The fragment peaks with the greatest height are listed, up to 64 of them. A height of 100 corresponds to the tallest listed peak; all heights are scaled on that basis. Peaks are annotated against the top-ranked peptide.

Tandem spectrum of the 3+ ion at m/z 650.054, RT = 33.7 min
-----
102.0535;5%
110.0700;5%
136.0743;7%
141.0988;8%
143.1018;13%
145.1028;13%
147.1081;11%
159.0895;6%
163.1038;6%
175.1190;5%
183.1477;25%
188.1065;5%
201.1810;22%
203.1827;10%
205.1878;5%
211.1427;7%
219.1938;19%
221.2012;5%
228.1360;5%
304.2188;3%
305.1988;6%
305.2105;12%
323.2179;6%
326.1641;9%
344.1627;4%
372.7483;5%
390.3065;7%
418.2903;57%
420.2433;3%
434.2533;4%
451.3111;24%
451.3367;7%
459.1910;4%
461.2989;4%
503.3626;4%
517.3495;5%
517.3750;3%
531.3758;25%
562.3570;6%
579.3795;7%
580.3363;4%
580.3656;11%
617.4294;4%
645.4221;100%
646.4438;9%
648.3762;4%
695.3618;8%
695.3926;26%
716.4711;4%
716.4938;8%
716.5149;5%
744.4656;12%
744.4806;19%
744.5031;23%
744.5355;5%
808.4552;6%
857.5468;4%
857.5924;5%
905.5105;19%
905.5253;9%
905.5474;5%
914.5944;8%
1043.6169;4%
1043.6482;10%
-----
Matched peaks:
y1 451.3111
y2 580.3656
y3 695.3926
y5 905.5253
b1 418.2903
b2 531.3758
b3 645.4221
b4 744.5031
b5 857.5924
b6 914.5944
b7 1043.6482
y2-H2O 562.3570
a1 390.3065
a3 617.4294
a4 716.4938
internal PI-CO 183.1477
internal PI 211.1427
internal IN 228.1360
immonium E 102.0535
cleaved tag 305.2105
ID: [+304.2054]-IINVIGEPIDEK[+304.2054]
How sure: firm
Intensity explained: 54%; Bonds covered: 10 of 11; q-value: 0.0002; Neutral mass: 1947.140 Da; Order not shown by the fragments: P8-I9

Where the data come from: Species of origin: Arachis hypogaea. Conditions of this sample: run type: fraction series; material: shell; extract: high-pH reversed-phase peptide fraction; itraq channels: mixed treatment conditions. For digestion, trypsin was used. Spectrometer: TripleTOF 5600.